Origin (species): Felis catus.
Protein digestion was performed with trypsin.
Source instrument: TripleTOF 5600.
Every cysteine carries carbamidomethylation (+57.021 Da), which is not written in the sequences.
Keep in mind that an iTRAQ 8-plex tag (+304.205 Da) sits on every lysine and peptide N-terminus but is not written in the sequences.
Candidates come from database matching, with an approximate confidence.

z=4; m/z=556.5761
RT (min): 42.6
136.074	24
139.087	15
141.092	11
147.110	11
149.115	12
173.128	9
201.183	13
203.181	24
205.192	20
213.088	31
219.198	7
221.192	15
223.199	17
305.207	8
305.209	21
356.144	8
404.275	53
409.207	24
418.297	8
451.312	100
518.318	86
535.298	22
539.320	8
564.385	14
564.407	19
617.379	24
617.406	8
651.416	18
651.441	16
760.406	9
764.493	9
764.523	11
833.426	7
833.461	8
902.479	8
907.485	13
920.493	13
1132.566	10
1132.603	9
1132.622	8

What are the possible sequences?
VNVTDSPDLTILSIK
Confidence: 99%
Runners-up: none

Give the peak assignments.
451.31	y1
518.32	b2
404.28	b1
617.38	b3
305.21	whole tag
564.41	y2
651.44	y3
920.49	b6
764.52	y4
1132.57	b8
902.48	b6-H2O
833.46	b5

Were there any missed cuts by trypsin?
Missed sites: 0.

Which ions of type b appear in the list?
b1, b2, b3, b5, b6 and b8.